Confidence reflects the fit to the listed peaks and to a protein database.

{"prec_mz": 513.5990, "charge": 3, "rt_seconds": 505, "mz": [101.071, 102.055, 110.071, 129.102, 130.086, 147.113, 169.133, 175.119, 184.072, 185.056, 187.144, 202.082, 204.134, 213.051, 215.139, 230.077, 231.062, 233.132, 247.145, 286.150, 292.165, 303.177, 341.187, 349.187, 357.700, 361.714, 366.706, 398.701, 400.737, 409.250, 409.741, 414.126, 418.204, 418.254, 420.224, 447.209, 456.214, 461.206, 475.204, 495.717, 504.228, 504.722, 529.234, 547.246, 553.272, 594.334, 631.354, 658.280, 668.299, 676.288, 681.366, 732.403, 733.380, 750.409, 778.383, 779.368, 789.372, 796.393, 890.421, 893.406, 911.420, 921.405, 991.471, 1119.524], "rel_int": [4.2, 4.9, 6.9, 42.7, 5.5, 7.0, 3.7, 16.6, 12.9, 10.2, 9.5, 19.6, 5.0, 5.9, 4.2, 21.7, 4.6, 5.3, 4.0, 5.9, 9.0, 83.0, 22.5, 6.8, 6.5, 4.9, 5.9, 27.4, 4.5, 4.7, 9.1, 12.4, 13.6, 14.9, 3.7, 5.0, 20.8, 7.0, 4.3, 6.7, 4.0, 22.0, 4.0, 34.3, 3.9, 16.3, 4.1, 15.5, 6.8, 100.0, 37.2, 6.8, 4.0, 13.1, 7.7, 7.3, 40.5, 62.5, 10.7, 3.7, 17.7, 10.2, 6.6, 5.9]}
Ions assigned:
| m/z | ion |
|---|---|
| 175.119 | y1 |
| 303.177 | y2 |
| 418.204 | y3 |
| 547.246 | y4 |
| 676.288 | y5 |
| 789.372 | y6 |
| 890.421 | y7 |
| 991.471 | y8 |
| 1119.524 | y9 |
| 292.165 | b2 |
| 750.409 | b6 |
| 286.150 | y2-NH3 |
| 529.234 | y4-H2O |
| 658.280 | y5-H2O |
| 631.354 | b5-H2O |
| 732.403 | b6-H2O |
| 733.380 | b6-NH3 |
| 366.706 | b6-H2O++ |
| 187.144 | int(TI-CO) |
| 215.139 | int(TI) |
| 420.224 | int(YKQ) |
| 101.071 | Imm-Q |
| 102.055 | Imm-E |
Peptide: KYKQTTIEEDQR
Certainty: 99%
Mods: none | Elemental formula: C65H107N19O24 | Calculated mass: 1537.7736 Da | Precursor error: +1.0 ppm | Bonds covered: 10 of 11 | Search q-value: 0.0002 | Source protein: Titin (TTN, Q8WZ42) | Protein positions: 32906-32917 | Protein's organism: Homo sapiens | Neutral mass: 1537.775 Da | Stretches of unproven order: K1-Y2

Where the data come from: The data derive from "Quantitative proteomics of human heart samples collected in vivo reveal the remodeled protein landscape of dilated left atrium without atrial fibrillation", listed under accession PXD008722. Origin (species): Homo sapiens. Recorded for this sample: material: right atrium biopsy; clinical group: mitral valve regurgitation; fraction: 7. The sample was digested using trypsin. Acquisition details: instrument Q Exactive, fragmentation HCD.